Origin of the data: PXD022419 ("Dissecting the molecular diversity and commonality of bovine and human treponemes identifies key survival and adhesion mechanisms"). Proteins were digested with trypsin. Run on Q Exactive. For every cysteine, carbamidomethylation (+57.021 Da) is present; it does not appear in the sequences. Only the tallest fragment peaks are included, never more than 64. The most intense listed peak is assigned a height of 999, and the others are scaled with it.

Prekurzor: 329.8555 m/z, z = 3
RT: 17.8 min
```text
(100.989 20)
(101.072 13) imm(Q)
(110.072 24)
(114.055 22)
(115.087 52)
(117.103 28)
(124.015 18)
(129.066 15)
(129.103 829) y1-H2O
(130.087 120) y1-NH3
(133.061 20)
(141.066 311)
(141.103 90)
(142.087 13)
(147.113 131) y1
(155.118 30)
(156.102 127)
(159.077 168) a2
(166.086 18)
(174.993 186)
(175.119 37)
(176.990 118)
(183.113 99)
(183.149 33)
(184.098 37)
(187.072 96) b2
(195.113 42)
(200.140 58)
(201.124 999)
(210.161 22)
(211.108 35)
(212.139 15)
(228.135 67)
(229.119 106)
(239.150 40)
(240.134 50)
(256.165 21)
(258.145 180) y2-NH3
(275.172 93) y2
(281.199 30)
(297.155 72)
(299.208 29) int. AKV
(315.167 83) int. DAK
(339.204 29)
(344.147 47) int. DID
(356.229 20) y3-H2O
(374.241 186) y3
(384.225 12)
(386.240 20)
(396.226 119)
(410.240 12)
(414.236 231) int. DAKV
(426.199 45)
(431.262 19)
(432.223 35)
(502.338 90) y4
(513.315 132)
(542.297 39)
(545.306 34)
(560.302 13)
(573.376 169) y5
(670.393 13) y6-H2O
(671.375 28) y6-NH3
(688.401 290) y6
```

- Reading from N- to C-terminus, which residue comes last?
  K = lysine.

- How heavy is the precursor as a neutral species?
  Taking the proton mass 1.00728 off the m/z and then multiplying by 3 gives 986.545 Da.

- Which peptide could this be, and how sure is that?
  ADIDAKVQK
Conf.: 99%

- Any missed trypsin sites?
  Cleavage was missed after K6, for a total of 1.

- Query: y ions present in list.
  y1, y2, y3, y4, y5 and y6.

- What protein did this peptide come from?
  Lipoprotein (TPHV1_70014, A0A0B7H2G2, Treponema phagedenis), residues 72 to 80.